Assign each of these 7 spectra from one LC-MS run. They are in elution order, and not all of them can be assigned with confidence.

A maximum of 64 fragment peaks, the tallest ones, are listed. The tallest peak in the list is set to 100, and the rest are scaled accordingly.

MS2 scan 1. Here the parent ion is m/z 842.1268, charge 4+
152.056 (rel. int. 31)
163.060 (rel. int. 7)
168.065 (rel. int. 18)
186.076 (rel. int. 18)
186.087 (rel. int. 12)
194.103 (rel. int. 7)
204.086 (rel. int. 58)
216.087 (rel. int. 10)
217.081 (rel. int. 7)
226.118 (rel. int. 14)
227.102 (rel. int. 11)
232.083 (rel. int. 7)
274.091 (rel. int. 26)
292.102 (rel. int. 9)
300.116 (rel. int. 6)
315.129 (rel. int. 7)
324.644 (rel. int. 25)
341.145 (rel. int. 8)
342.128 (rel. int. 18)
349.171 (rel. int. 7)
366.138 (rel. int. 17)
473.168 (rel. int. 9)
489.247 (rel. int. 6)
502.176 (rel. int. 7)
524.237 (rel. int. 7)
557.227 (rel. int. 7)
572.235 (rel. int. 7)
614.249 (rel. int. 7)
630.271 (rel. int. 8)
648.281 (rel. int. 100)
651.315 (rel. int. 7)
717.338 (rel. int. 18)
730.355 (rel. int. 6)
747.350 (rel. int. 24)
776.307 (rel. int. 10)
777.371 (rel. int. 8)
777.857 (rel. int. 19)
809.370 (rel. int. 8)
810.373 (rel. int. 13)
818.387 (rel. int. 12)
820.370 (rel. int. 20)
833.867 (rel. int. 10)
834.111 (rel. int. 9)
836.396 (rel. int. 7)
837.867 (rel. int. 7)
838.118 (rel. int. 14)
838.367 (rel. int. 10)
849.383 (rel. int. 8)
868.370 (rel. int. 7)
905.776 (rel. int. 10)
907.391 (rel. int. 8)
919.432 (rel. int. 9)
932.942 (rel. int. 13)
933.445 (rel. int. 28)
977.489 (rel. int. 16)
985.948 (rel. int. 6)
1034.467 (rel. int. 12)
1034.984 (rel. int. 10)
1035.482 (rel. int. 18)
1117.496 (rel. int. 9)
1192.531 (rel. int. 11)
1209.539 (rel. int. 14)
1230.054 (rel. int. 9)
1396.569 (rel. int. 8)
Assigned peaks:
717.338 → y6
1209.539 → y10
1117.496 → y19++
1230.054 → y21++ +PQ
849.383 → y22+++ +S
809.370 → y28++++
473.168 → b4
572.235 → b5 +V
907.391 → b8 +TFS
836.396 → y7-H2O
837.867 → parent-NH3++++
838.118 → parent-NH3++++ isotope
838.367 → parent-NH3++++ 2nd isotope
Likeliest peptide: MPEDVTFSPQDETQTANHKPEEHPEENTK 90%
Probable second peptide in the scan: NAEQNGPVDGQGDNPGPQAAEQGTDTAVPSDSDK [z=4] - b2 186.087, b3 315.129, y3 349.171, b5 557.227, b6 614.249, y6 648.281, y7 747.350, b8 810.373, y8 818.387, y9 919.432, y10 1034.467, y12 1192.531, b14 1396.569

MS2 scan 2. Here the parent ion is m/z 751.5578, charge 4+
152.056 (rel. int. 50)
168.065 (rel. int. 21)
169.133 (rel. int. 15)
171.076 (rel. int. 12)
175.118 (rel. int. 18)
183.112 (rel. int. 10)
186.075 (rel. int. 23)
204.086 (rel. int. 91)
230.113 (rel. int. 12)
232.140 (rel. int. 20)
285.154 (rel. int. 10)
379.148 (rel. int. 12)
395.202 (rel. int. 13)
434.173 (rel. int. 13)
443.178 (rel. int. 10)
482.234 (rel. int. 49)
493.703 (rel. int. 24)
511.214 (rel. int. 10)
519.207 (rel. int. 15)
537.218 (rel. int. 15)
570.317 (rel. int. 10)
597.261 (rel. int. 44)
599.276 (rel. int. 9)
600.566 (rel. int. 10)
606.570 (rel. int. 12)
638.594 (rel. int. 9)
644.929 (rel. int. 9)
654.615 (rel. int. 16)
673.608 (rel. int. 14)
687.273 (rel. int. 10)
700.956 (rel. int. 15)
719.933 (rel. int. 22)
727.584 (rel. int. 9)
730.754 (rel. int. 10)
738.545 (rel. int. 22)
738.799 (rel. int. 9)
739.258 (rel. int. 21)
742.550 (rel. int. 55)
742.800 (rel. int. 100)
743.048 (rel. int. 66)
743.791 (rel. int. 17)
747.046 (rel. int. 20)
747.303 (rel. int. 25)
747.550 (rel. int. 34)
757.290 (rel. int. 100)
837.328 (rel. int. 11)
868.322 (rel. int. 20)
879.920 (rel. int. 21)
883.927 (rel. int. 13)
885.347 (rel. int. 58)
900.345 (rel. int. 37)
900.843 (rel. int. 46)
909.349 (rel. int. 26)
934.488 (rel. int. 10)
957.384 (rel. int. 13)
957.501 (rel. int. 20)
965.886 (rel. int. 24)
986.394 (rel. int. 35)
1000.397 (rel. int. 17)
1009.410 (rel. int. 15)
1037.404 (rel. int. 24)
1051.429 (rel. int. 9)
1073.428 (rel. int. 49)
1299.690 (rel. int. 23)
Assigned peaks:
175.118 → y1 +R
232.140 → y2 +G
395.202 → y3 +Y
482.234 → y4 +S
597.261 → y5 +D
757.290 → y6 +C(cam)
379.148 → y6++
885.347 → y7 +Q
443.178 → y7++
986.394 → y8 +T
493.703 → y8++
1073.428 → y9 +S
537.218 → y9++
285.154 → b3 +LGN
599.276 → b6 +NEA
739.258 → b13++
837.328 → b15++ +PV
909.349 → b17++ +GS
965.886 → b18++ +L
1009.410 → b19++ +S
868.322 → y7-NH3
434.173 → y7-H2O++
511.214 → b5-NH3
730.754 → b13-NH3++
900.345 → b17-H2O++
900.843 → b17-NH3++
957.384 → b18-NH3++
1000.397 → b19-H2O++
747.046 → parent-H2O++++
747.303 → parent-NH3++++
230.113 → internal-TQ
747.550 → parent-NH3++++ isotope
Likeliest peptide: LGNNEAC(cam)SSC(cam)HC(cam)SPVGSLSTQC(cam)DSYGR 99%

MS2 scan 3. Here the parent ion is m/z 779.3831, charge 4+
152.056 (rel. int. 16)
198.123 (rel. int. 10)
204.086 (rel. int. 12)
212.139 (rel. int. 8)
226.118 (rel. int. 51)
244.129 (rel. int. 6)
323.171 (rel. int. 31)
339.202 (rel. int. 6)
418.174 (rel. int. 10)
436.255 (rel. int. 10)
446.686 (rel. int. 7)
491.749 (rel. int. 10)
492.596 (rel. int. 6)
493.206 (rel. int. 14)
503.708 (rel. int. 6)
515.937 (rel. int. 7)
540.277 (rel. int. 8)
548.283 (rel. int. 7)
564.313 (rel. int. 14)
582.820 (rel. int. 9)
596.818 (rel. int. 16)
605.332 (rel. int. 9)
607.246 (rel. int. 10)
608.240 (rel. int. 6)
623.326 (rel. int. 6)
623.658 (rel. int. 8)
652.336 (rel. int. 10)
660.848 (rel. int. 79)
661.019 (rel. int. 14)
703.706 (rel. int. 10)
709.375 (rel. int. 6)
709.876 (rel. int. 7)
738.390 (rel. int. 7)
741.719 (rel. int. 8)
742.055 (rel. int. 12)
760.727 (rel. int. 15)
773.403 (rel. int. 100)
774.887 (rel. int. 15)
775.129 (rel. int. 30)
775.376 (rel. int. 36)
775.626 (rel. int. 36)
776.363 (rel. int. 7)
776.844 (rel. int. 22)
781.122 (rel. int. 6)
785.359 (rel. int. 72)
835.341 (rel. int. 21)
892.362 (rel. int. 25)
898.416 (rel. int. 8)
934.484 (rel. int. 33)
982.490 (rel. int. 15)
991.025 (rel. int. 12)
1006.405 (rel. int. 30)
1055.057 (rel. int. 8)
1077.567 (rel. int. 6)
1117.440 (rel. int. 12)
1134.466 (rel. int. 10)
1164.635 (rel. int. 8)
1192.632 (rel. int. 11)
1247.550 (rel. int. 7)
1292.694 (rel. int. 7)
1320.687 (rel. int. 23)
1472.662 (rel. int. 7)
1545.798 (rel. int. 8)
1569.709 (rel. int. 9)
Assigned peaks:
493.206 → y4
607.246 → y5 +N
835.341 → y7 +PM
418.174 → y7++
892.362 → y8 +G
446.686 → y8++
1006.405 → y9 +N
503.708 → y9++
1134.466 → y10 +Q
1247.550 → y11 +I
1472.662 → y13 +PQ
1569.709 → y14 +P
785.359 → y14++
244.129 → b2 +DK
982.490 → b9
491.749 → b9++
540.277 → b10++ +P
1192.632 → b11 +L
596.818 → b11++
1320.687 → b12 +Q
660.848 → b12++
709.375 → b13++ +P
1545.798 → b14 +Q
773.403 → b14++
515.937 → b14+++
548.283 → b15+++ +P
934.484 → b17++ +PQ
623.326 → b17+++
991.025 → b18++ +I
661.019 → b18+++
1055.057 → b19++ +Q
703.706 → b19+++
741.719 → b20+++ +N
760.727 → b21+++ +G
1117.440 → y10-NH3
776.844 → y14-NH3++
226.118 → b2-H2O
652.336 → b12-NH3++
1164.635 → a11
1292.694 → a12
775.129 → parent-NH3++++
323.171 → internal-PQP
339.202 → internal-PLQ
436.255 → internal-PLQP
564.313 → internal-PLQPQ
623.658 → b17+++ isotope
709.876 → b13++ isotope
742.055 → b20+++ isotope
775.376 → parent-NH3++++ isotope
775.626 → parent-NH3++++ 2nd isotope
Likeliest peptide: DKVERPEAGPLQPQPPQIQNGPMNGC(cam)EK 99%

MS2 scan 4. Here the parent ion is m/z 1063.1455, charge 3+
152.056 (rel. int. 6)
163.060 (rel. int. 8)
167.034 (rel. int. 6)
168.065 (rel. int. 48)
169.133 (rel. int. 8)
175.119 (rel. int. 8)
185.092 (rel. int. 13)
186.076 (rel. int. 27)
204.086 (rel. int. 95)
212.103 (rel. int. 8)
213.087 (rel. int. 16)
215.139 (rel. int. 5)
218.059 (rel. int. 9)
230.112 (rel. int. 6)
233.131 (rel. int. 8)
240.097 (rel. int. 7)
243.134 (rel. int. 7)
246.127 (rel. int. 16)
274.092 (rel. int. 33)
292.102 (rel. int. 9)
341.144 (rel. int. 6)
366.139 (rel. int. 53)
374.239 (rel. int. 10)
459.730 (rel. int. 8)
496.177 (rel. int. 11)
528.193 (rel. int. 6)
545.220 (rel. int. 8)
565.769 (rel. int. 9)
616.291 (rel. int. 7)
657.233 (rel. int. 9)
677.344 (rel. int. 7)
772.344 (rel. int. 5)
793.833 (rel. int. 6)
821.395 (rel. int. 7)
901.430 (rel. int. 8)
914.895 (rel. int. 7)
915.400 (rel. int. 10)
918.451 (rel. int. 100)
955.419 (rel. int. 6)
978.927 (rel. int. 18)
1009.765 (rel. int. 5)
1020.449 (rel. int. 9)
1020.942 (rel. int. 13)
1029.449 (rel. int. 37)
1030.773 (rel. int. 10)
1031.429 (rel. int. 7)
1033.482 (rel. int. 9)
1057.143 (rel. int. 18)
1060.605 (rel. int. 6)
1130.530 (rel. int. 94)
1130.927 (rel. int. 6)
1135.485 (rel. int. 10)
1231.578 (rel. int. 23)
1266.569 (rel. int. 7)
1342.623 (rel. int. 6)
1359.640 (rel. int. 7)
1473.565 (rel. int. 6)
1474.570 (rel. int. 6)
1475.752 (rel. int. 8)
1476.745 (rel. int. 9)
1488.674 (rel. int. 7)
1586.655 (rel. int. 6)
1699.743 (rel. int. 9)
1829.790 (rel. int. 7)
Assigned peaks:
374.239 → y3 +NLK
677.344 → y6 +STD
821.395 → y8 +GS
918.451 → y9 +P
459.730 → y9++
1033.482 → y10 +D
1130.530 → y11 +P
565.769 → y11++
1231.578 → y12 +T
616.291 → y12++
1359.640 → y13 +Q
1488.674 → y14 +E
218.059 → b2 +GC(cam)
1473.565 → b13
1586.655 → b14 +I
793.833 → b14++
1699.743 → b15 +L
914.895 → b16++ +E
978.927 → b17++ +Q
1029.449 → b18++ +T
1135.485 → b20++ +PD
901.430 → y9-NH3
657.233 → b6-H2O
1020.449 → b18-H2O++
1020.942 → b18-NH3++
1057.143 → parent-H2O+++
185.092 → internal-PD-CO
212.103 → internal-QT-H2O
213.087 → internal-PD
215.139 → internal-LE-CO
230.112 → internal-QT
243.134 → internal-LE
496.177 → internal-HNED
545.220 → internal-PGSSTD
915.400 → b16++ isotope
1474.570 → b13 isotope
Likeliest peptide: GC(cam)QTNNGFVHNEDILEQTPDPGSSTDNLK 90%

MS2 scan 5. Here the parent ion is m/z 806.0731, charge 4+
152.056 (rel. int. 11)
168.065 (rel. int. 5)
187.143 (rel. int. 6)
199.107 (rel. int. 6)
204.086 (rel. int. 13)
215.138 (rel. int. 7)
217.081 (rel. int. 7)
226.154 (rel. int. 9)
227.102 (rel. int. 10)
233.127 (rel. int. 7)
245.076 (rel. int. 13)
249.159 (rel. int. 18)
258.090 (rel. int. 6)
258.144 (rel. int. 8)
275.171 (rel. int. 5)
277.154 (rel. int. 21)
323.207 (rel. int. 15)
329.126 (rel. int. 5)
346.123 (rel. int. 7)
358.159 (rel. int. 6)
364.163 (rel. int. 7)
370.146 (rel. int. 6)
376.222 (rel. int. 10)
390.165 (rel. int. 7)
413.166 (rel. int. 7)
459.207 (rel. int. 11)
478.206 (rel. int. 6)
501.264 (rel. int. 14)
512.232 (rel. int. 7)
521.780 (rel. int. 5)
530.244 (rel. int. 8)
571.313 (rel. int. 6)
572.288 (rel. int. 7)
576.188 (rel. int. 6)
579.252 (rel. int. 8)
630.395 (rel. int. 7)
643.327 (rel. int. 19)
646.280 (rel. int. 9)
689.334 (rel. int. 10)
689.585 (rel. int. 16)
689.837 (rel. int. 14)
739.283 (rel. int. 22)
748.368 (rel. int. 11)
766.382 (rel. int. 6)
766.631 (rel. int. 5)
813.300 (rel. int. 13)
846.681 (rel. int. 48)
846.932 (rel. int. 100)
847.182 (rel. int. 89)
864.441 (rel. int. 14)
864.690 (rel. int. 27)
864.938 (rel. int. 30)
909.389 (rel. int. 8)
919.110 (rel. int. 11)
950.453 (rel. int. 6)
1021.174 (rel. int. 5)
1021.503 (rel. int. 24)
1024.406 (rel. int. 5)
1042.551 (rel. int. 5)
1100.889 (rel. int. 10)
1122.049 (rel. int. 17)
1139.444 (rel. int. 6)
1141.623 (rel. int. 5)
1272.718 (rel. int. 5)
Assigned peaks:
364.163 → y3 +GC(cam)K
478.206 → y4 +N
579.252 → y5 +T
739.283 → y6 +C(cam)
370.146 → y6++
909.389 → y8 +GL
1024.406 → y9 +D
1139.444 → y10 +D
813.300 → y14++
1100.889 → y19++
277.154 → b2 +LY
376.222 → b3 +V
950.453 → b8
1021.503 → b9 +A
249.159 → a2
329.126 → internal-APC(cam)
390.165 → internal-PYE
576.188 → internal-PC(cam)ASC(cam)
646.280 → internal-PYEQGA
Likeliest peptide: LYVPYEQGAPC(cam)ASC(cam)PDNC(cam)DDGLC(cam)TNGC(cam)K 90%
Probable second peptide in the scan: LTDELAPPKPPLPEGEVPPPRPPPPEEKDEEFPEQK [z=5] - b2 215.138, y2 275.171, b4 459.207, y4 501.264, b5 572.288, b6 643.327, b12 1272.718

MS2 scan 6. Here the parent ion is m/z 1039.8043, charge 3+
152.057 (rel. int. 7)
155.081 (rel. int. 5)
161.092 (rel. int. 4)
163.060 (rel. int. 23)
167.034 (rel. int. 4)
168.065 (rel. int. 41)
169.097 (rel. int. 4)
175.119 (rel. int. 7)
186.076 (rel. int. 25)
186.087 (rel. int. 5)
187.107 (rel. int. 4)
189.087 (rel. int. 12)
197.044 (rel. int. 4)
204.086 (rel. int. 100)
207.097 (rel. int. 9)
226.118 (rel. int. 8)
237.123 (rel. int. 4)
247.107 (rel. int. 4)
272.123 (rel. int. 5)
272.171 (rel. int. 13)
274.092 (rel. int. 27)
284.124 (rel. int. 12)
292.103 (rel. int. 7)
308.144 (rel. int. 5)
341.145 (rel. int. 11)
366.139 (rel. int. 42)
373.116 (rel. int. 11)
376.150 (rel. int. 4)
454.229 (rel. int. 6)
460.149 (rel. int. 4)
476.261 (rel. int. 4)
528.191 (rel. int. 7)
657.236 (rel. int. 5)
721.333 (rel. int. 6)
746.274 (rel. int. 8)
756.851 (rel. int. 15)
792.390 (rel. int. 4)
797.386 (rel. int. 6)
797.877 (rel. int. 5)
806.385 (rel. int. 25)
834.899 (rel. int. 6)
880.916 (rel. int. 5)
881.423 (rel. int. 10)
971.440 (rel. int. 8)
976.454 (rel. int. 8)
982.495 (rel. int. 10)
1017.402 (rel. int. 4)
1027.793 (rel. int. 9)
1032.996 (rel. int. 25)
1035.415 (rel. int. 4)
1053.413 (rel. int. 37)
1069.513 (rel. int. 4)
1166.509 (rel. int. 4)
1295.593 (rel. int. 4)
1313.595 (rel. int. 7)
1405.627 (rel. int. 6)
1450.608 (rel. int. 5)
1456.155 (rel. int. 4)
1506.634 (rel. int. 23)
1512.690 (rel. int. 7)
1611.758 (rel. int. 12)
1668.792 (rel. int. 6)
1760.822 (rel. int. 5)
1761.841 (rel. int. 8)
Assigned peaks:
207.097 → y2 +ST
308.144 → y3 +T
1053.413 → y10
1506.634 → y15
982.495 → b9
1313.595 → b12 +SED
721.333 → b13++ +Q
1512.690 → b14 +A
756.851 → b14++
1611.758 → b15 +V
806.385 → b15++
1668.792 → b16 +G
834.899 → b16++
976.454 → b19++ +PAD
1032.996 → b20++ +I
1405.627 → b27++
1456.155 → b28++ +T
189.087 → y2-H2O
247.107 → b2-H2O
376.150 → b3-H2O
1295.593 → b12-H2O
797.386 → b15-H2O++
797.877 → b15-NH3++
237.123 → a2
226.118 → internal-GPA
284.124 → internal-PAD
341.145 → internal-GPAD
373.116 → internal-PC(cam)D
460.149 → internal-PC(cam)DS
476.261 → internal-PHGAI
Likeliest peptide: YTELPHGAISEDQAVGPADIPC(cam)DSTGQTST 90%

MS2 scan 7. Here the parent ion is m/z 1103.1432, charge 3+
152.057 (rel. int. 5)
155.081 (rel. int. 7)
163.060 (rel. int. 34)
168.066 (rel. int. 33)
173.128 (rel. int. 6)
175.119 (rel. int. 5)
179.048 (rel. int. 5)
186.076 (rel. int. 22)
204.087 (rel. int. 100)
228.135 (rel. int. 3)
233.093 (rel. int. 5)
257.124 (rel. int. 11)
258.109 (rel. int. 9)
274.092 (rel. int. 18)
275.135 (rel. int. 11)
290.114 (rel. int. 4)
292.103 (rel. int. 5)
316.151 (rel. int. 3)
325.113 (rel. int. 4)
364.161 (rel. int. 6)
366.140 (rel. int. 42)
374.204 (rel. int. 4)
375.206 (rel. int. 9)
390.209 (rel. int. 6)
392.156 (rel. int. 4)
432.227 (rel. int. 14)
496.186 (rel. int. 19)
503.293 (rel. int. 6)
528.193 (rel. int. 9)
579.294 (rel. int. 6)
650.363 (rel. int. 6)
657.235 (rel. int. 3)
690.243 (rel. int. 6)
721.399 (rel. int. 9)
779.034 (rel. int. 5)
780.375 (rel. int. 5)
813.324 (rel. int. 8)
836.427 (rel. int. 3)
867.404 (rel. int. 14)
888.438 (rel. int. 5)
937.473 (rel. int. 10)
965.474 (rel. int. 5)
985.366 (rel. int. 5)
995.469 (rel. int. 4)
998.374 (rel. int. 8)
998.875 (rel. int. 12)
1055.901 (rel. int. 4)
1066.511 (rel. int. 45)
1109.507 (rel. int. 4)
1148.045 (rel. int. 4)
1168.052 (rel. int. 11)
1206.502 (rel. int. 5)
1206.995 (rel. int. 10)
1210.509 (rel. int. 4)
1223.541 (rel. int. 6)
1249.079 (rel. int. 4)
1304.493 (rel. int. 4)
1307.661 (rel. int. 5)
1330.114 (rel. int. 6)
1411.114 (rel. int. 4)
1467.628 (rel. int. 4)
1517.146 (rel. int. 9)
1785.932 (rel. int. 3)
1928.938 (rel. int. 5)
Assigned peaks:
275.135 → y2 +QQ
374.204 → y3 +V
888.438 → y8
998.875 → b17++
1055.901 → b18++ +N
1210.509 → b21++ +PVI
1467.628 → b26++
1517.146 → b27++ +V
257.124 → y2-H2O
258.109 → y2-NH3
Likeliest peptide: GNSYQMMDHLDC(cam)ATNEENPVISGEQIVQQ 60%

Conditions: Digestion of the proteins employed trypsin. Fragmented by HCD.